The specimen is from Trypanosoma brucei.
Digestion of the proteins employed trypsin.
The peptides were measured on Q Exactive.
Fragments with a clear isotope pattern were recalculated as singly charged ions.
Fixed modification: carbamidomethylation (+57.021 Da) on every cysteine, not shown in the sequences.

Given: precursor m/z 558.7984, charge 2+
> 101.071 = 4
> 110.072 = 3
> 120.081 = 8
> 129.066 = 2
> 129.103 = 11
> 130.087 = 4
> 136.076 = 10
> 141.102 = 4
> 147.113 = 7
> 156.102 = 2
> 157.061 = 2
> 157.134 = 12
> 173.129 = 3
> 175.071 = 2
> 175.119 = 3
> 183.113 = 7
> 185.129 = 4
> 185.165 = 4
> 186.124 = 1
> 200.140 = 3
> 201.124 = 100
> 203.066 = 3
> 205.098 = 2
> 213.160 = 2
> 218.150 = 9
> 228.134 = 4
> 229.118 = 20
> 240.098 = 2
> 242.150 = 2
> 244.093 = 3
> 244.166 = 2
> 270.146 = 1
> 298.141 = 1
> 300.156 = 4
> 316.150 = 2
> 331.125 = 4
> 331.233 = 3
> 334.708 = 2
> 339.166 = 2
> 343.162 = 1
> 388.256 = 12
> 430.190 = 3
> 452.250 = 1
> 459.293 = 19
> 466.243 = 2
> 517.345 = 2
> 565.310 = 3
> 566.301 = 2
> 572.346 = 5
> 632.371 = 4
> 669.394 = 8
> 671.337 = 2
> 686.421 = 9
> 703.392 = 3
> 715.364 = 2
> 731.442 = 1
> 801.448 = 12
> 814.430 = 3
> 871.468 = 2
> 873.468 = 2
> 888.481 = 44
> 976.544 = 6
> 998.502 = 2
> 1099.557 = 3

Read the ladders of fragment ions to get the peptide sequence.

Precursor m/z 558.7984, charge 2+, neutral mass 1115.582 Da.

Series: y; read from: C-terminus; start: water plus a proton (19.018):
y1 147.113: +128.095 = K
y2 218.150: +71.037 = A
y3 331.233: +113.083 = L/I
y4 388.256: +57.023 = G
y5 459.293: +71.037 = A
y7 686.421: +227.128 = a mass that would fit A + R, or L/I + N, or Q + V
y8 801.448: +115.027 = D
y9 888.481: +87.033 = S
Subtracting the last y ion from MH+: 228.11 = a mass that would fit D + L/I, or E + V, or M + P

From the N-terminus, the b series, with one proton (1.007) as its origin:
b2 229.118: +228.111 = a mass that would fit D + L/I, or E + V, or M + P
b3 316.150: +87.032 = S

Partial sequence: (228.111 Da)SD(227.128 Da)AGLAK. Read L as L or I.

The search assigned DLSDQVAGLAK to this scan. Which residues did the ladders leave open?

228.111 = DL (calculated 228.111)
227.128 = QV (calculated 227.127)
The whole peptide comes to 1115.582 Da, against 1115.582 measured.

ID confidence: 0.99
Explained peaks:
mz,ion
201.124,a2
888.481,y9
229.118,b2
459.293,y5
801.448,y8
157.134,int LA-CO
388.256,y4
129.103,y1-H2O
218.150,y2
686.421,y7
669.394,y7-NH3
147.113,y1
130.087,y1-NH3
331.125,int SDQ
101.071,imm(Q)
228.134,int QV
185.129,int LA
203.066,int SD
244.093,int DQ
331.233,y3
200.140,y2-H2O
430.190,int SDQV
242.150,int AGL
316.150,b3
129.066,int AG
175.071,int SD-CO
298.141,b3-H2O
343.162,int DQV